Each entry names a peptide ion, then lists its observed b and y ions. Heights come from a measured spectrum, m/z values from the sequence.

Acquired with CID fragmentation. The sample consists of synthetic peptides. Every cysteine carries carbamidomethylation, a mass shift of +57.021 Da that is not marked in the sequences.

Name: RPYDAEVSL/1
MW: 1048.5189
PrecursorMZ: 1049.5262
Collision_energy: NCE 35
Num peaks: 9
417.224 70 b3
447.245 10 y4
532.251 999 b4
603.289 80 b5
732.331 370 b6
796.372 20 y7
831.400 130 b7
893.425 40 y8
918.432 350 b8

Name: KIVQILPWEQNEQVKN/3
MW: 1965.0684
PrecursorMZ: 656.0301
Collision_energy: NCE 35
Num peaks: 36
242.186 20 b2
244.645 10 y4++
261.156 140 y2
341.255 30 b3
348.244 20 b6++
360.224 40 y3
366.188 10 y6++
396.771 30 b7++
430.217 50 y7++
469.313 50 b4
488.283 70 y4
489.810 30 b8++
494.738 30 y8++
554.332 90 b9++
582.397 230 b5
617.325 50 y5
618.361 210 b10++
636.304 360 y10++
675.382 50 b11++
692.846 100 y11++
695.481 240 b6
731.368 130 y6
739.904 110 b12++
749.388 100 y12++
792.534 60 b7
803.933 170 b13++
813.418 30 y13++
853.467 999 b14++
859.427 80 y7
862.952 50 y14++
917.515 699 b15++
919.494 40 y15++
978.614 40 b8
988.469 20 y8
1107.656 30 b9
1271.601 10 y10

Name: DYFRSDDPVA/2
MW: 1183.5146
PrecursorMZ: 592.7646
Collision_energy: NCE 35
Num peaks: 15
279.098 20 b2
286.176 70 y3
401.203 30 y4
426.166 10 b3
450.180 10 b7++
498.707 280 b8++
516.230 20 y5
535.251 320 y9++
548.241 999 b9++
582.267 20 b4
759.363 30 y7
784.326 30 b6
899.353 170 b7
906.432 50 y8
996.406 50 b8